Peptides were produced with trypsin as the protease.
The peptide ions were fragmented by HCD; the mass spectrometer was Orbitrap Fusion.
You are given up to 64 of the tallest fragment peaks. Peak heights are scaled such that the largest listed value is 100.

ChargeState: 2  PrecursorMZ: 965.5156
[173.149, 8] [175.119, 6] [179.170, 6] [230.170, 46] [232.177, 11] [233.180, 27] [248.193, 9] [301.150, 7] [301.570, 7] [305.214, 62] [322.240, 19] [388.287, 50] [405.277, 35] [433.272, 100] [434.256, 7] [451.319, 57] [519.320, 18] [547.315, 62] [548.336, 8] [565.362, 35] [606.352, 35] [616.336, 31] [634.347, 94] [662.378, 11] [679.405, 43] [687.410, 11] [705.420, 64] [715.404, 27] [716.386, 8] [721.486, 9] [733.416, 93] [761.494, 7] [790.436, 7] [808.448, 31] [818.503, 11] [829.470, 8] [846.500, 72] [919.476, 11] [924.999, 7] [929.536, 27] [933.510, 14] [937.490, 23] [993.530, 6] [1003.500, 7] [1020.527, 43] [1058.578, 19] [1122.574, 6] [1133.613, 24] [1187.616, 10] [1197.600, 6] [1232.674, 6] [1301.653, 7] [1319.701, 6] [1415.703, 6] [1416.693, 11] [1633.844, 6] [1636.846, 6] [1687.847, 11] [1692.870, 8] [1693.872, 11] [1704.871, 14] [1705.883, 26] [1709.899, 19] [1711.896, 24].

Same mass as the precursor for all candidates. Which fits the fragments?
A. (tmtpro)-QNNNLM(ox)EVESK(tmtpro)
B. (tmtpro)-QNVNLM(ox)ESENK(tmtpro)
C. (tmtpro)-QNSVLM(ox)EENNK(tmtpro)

C, peptide (tmtpro)-QNSVLM(ox)EENNK(tmtpro). Per candidate, the matched b and y ions number 3 for A, 5 for B and 13 for C.

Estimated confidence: 99%
Matched peaks: {"301.150": "int NSV", "305.214": "intact tag", "405.277": "a1", "433.272": "b1", "451.319": "y1", "519.320": "a2", "547.315": "b2", "548.336": "y2-NH3", "565.362": "y2", "606.352": "a3", "616.336": "b3-H2O", "634.347": "b3", "662.378": "y3-NH3", "679.405": "y3", "705.420": "a4", "715.404": "b4-H2O", "716.386": "b4-NH3", "733.416": "b4", "790.436": "y4-H2O", "808.448": "y4", "818.503": "a5", "829.470": "b5-NH3", "846.500": "b5", "919.476": "y5-H2O", "929.536": "b6-CH4SO", "933.510": "precursor-CH4SO++", "937.490": "y5", "993.530": "b6", "1020.527": "y6-CH4SO", "1058.578": "b7-CH4SO", "1122.574": "b7", "1133.613": "y7-CH4SO", "1187.616": "b8-CH4SO", "1197.600": "y7", "1232.674": "y8-CH4SO", "1415.703": "b10-CH4SO"}